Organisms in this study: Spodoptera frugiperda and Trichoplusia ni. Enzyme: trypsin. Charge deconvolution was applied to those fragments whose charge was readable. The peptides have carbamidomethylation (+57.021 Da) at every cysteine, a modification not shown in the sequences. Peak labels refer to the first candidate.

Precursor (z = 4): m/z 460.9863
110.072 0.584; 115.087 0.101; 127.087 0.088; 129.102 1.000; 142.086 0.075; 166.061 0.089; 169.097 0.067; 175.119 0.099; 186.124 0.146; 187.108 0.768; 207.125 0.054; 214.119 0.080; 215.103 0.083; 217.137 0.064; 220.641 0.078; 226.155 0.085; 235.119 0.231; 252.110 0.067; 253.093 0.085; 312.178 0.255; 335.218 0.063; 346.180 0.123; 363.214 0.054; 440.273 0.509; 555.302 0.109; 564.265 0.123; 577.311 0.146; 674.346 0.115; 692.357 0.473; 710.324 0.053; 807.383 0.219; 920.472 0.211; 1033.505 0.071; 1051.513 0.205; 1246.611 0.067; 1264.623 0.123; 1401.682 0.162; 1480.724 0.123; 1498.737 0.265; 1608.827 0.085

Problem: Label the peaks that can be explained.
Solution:
110.072 Imm-H
129.102 y1-18
186.124 int NV-28
187.108 a2
207.125 int PH-28
214.119 int NV
215.103 b2
220.641 y3^2+
226.155 int KP
235.119 int PH
252.110 int HN
253.093 int DH
346.180 b6^2+
363.214 int KPH
440.273 y3
555.302 y4
577.311 b5
674.346 y5-18
692.357 y5
807.383 y6
920.472 y7
1033.505 y8-18
1051.513 y8
1246.611 y10-18
1264.623 y10
1480.724 y12-18
1498.737 y12
1608.827 y13-18

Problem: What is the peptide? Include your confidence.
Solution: DVKPHNVMIDHDHRK (99%)

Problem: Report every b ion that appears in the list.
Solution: b2, b5 and b6.

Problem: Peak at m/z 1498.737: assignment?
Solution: The signal at m/z 1498.737 is annotated y12: the last 12 residues (PHNVMIDHDHRK), charge 1+.